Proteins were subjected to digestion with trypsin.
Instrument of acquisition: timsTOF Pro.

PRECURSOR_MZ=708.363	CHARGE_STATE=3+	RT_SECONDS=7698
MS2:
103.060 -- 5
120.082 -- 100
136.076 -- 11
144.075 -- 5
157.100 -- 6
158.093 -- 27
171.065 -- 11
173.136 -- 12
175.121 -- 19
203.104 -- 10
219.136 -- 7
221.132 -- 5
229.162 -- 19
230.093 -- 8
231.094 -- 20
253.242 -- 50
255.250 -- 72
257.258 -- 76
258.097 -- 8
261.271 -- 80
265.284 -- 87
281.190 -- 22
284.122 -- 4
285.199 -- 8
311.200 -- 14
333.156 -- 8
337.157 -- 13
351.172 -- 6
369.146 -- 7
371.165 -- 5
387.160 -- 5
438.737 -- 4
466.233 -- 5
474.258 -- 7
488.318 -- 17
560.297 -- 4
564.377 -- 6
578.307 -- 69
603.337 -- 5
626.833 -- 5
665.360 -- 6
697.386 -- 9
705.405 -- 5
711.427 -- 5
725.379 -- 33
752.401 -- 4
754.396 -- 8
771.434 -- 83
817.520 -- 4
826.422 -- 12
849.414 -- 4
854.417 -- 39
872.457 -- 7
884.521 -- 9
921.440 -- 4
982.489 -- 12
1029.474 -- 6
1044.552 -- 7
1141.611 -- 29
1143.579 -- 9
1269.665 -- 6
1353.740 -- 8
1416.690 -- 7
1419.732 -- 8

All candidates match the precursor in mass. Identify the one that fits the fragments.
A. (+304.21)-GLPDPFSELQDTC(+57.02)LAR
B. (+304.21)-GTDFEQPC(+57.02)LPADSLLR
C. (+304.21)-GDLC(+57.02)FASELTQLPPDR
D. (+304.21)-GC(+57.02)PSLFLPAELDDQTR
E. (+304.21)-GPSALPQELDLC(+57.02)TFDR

B fits best. Matched b and y ions: 1 for A, 12 for B, 2 for C, 1 for D and 1 for E.

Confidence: 99%
Assigned peaks: 175.121 y1 +R, 488.318 y4 +SLL, 603.337 y5 +D, 771.434 y7 +PA, 884.521 y8 +L, 1044.552 y9 +C(+57.02), 1141.611 y10 +P, 1269.665 y11 +Q, 578.307 b3 +(+304.21)-GTD, 725.379 b4 +F, 854.417 b5 +E, 982.489 b6 +Q, 158.093 y1-NH3, 754.396 y7-NH3, 626.833 y11-NH3++, 560.297 b3-H2O, 697.386 a4, 826.422 a5, 284.122 internal-PAD, 120.082 immonium F